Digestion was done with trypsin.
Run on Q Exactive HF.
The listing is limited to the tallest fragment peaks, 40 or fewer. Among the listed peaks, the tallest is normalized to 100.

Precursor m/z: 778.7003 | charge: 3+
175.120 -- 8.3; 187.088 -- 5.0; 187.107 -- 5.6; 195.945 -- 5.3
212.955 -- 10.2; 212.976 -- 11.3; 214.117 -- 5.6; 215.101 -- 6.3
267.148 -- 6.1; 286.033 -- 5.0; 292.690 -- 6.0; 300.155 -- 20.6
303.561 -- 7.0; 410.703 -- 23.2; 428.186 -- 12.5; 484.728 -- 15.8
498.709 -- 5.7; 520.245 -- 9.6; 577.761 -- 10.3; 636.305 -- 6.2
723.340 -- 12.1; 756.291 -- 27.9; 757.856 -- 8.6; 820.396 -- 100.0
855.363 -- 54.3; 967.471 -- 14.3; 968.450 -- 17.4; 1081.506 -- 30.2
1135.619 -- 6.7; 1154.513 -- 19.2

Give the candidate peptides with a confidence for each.
M[+15.9949]GHGDEIVLADVNFPSSSIC[+71.0371]R - very high, 99%

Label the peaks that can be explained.
175.120 y1, 187.107 internal-DV-CO, 214.117 internal-VN, 215.101 internal-DV, 300.155 internal-LAD, 410.703 y7++, 428.186 b8++, 484.728 b9++, 520.245 b10++, 577.761 b11++, 636.305 y5, 723.340 y6, 756.291 b7, 757.856 b14++, 820.396 y7, 855.363 b8, 967.471 y8, 968.450 b9, 1081.506 y9, 1154.513 b11

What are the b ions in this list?
b7, b8, b9, b10, b11 and b14.

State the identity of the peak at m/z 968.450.
m/z 968.450 is identified as b9, representing the first 9 residues (MGHGDEIVL), charge 1+.